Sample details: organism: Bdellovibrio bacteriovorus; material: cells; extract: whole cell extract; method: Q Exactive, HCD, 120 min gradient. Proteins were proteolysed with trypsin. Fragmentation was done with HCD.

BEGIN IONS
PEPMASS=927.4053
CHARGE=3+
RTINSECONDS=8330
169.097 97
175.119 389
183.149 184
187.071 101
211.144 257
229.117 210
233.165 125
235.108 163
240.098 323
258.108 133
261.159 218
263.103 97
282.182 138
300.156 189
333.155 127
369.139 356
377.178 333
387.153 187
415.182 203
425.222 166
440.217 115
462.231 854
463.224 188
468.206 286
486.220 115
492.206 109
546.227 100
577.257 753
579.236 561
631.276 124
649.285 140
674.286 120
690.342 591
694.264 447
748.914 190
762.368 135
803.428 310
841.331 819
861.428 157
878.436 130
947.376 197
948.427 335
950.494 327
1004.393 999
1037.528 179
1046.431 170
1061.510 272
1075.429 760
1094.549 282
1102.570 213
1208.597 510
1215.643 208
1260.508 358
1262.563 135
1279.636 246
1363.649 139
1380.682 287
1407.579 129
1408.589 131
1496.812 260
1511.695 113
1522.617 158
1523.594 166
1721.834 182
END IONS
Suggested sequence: ADIDMQTGDVVLDFGQAYFDSDSDR (very high, 99%)
Molecular formula: C118H174N30O46S; Monoisotopic mass: 2779.1919 Da; Error: +0.8 ppm; Backbone bonds with an ion: 17 of 24; Residues whose order the peaks leave open: A1-D2, T7-D9, V10-L12, G15-Q16, S23-D24
Matched peaks:
mz,ion
175.119,y1
377.178,y3
492.206,y4
579.236,y5
694.264,y6
841.331,y7
1004.393,y8
1075.429,y9
1260.508,y11
1407.579,y12
1522.617,y13
187.071,b2
300.156,b3
415.182,b4
546.227,b5
674.286,b6
947.376,b9
333.155,FGQ internal
1408.589,y12 isotope